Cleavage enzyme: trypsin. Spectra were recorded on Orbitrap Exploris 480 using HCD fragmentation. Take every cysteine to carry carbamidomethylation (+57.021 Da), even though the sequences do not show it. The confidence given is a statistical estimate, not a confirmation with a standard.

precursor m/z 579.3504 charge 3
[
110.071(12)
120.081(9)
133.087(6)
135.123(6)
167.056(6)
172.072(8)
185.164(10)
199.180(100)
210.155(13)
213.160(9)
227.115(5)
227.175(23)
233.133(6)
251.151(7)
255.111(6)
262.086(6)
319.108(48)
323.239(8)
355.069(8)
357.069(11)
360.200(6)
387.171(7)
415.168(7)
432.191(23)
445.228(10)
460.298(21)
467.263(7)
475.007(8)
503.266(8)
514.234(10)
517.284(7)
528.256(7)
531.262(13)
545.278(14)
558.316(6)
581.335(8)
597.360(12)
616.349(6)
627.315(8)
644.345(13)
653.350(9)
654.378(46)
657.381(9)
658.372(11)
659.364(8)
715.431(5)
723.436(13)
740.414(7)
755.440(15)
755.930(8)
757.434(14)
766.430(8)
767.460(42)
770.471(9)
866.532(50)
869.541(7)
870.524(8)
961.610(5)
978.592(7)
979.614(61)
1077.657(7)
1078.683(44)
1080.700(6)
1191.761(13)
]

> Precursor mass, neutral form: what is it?
1735.029 Da, obtained as 3 × (m/z − 1.00728).

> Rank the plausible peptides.
LLGNM(+15.99)IVIVLGHHLGK(+6.02), probability 99%

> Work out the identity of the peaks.
110.071 imm(H)
135.123 y1-H2O
172.072 int. GN
185.164 int. IV-CO
199.180 a2
210.155 y2
213.160 int. IV
227.175 b2
251.151 int. HL
262.086 int. NM(+15.99)
319.108 int. GNM(+15.99)
323.239 y3
432.191 int. LGNM(+15.99)
445.228 int. LGHH
460.298 y4
517.284 a5
528.256 b5-NH3
545.278 b5
597.360 y5
654.378 y6
723.436 y14-CH4SO++
740.414 b7-NH3
755.440 y14++
757.434 b7
767.460 y7
866.532 y8
870.524 b8
979.614 y9
1078.683 y10
1191.761 y11

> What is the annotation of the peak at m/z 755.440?
Identity of m/z 755.440: y14++ - the last 14 residues (GNMIVIVLGHHLGK), charge 2+.

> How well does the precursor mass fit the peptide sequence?
Error +1.1 ppm vs. calculated m/z 579.3497.

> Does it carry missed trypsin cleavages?
No.